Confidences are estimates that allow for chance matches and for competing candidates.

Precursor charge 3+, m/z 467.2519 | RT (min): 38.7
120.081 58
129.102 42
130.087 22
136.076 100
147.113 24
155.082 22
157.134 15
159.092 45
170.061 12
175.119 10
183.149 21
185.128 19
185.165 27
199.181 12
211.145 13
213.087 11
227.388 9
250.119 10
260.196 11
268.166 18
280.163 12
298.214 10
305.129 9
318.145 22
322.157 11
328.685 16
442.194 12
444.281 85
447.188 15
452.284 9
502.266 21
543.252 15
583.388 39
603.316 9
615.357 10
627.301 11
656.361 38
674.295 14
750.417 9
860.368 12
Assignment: IAIPGYEPDPSIK
ID confidence: near certain
Chemical formula: C65H102N14O20 | Precursor mass error: -4.0 ppm | Matched intensity: 62% | Cleavages seen: 9 of 12 | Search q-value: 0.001 | Protein match: ATP-dependent RNA helicase RhlE (rhlE, P25888) | Protein positions: 371-383 | Neutral mass: 1398.734 Da
Fragment assignments: y1-18 = 129.102, y1-17 = 130.087, imm. Y = 136.076, y1 = 147.113, int. PG = 155.082, a2 = 157.134, int. IP-28 = 183.149, b2 = 185.128, int. IP = 211.145, int. PD = 213.087, y2 = 260.196, int. IPG = 268.166, y5(2+) = 280.163, b3 = 298.214, int. PGY = 318.145, y6(2+) = 328.685, y4 = 444.281, int. PGYE = 447.188, b5 = 452.284, y10-17(2+) = 543.252, b6 = 615.357, y6 = 656.361

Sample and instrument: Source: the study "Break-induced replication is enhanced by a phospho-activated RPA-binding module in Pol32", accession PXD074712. The study covers Escherichia coli and Saccharomyces cerevisiae. The sample: material: recombinant Trx-Pol32 RBM (aa 248-264) fusion protein expressed in E. coli; treatment: in vitro kinase reaction with TAP-tagged Rim11. Digest: trypsin. Acquired on Orbitrap Exploris 480 with HCD.